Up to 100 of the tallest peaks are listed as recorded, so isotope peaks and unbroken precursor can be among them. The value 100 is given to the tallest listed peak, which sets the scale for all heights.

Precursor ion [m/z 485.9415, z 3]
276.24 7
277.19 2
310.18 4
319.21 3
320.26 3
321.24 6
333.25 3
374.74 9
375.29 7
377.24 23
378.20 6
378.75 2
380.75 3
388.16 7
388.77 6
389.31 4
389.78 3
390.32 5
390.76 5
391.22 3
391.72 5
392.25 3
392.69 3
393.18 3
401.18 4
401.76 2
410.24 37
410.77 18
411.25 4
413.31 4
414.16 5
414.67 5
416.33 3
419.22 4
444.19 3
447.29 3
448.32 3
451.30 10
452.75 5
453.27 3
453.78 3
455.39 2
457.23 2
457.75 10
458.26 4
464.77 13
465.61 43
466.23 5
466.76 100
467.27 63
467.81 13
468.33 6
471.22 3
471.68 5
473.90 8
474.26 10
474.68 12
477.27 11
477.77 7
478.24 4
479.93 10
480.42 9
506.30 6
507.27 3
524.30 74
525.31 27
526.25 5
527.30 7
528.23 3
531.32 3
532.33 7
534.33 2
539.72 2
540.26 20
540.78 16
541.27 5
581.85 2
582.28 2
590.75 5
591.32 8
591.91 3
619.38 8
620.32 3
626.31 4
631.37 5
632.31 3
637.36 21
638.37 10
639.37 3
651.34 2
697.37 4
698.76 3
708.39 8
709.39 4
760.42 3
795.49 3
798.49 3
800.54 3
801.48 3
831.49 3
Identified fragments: y2 +TR = 276.24, y3 +T = 377.24, y4 +F = 524.30, y5 +L = 637.36, y6 +A = 708.39, b4++ = 374.74, b5++ +A = 410.24, b6++ +L = 466.76, b7++ +F = 540.26, b6-H2O++ = 457.75, parent-H2O+++ = 479.93, y3 13C = 378.20, y4 13C = 525.31, y5 13C = 638.37, y6 13C = 709.39
Best hit: K[TMTpro]GEEALFTTR (confidence 75%) / [TMTpro]-KGEEALFTTR (confidence 15%)
These differ only in where the modification sits.
Protein match: Translocation protein SEC62 (SEC62, Q99442) | Location: 66-75 | Taxon: Homo sapiens | Precursor neutral mass: 1454.803 Da

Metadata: The sample analysed here came from Homo sapiens. Chemical proteomic (activity-based protein profiling) study of bicyclopyrrolidine acrylamide stereoprobes to find proteins they engage stereoselectively in human cancer cells, leading to a TRMT112 ligand that acts only in the METTL5 complex. These runs are fractions of one TMT multiplex from protein-directed ABPP in Ramos cells pretreated with non-alkyne competitors or DMSO and then with stereomatched alkyne probes. Sample details: strain: Ramos; material: cells; extract: streptavidin enrichment of probe-labelled proteins (protein-directed ABPP); method: TMT multiplex, MS3, Orbitrap; multiplexed conditions: DMSO or competitors FWG-1A, FWG-1B, FWG-2A, FWG-2B (50 µM, 3 h) followed by alkyne probes FWG-3A, FWG-3B, FWG-4A, FWG-4B (10 µM, 1 h); fraction: 06. The proteins underwent trypsin digestion. MS2 fragmentation method: CID. Low-resolution MS/MS; allow 0.5 m/z on fragment masses.